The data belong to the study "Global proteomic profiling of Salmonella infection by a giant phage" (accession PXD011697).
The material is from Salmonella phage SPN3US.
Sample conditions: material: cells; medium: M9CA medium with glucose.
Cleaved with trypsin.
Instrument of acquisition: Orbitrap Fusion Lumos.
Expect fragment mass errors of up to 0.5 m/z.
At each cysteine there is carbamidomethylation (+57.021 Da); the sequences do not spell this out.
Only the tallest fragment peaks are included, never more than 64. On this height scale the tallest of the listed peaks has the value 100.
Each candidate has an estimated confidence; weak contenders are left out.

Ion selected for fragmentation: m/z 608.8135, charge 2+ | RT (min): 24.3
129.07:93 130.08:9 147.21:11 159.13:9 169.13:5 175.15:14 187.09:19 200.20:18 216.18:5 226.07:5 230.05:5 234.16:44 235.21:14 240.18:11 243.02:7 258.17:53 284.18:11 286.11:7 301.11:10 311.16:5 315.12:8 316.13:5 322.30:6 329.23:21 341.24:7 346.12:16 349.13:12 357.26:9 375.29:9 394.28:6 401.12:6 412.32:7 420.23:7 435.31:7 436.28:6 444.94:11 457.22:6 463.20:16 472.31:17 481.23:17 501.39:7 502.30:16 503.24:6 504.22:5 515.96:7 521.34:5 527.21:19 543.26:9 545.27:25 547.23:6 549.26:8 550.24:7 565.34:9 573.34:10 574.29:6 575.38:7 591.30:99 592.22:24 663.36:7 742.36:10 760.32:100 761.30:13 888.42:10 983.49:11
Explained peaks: 147.21 y1 +K, 234.16 y2 +S, 349.13 y3 +D, 420.23 y4 +A, 521.34 y5 +T, 663.36 y7 +AA, 760.32 y8 +P, 888.42 y9 +K, 444.94 y9++, 515.96 y11++ +AA, 573.34 y12++ +D, 187.09 b2 +AD, 258.17 b3 +A, 329.23 b4 +A, 457.22 b5 +K, 983.49 b11, 129.07 y1-H2O, 216.18 y2-H2O, 575.38 y6-NH3, 742.36 y8-H2O, 169.13 b2-H2O, 240.18 b3-H2O, 311.16 b4-H2O, 159.13 a2, 230.05 a3, 301.11 a4, 761.30 y8 iso1
Best candidate: ADAAKPAATADSK
Probability: 0.99
Observed mass: 1215.612 Da
Cleavage: one end was not made by the enzyme
Residues whose order the peaks leave open: none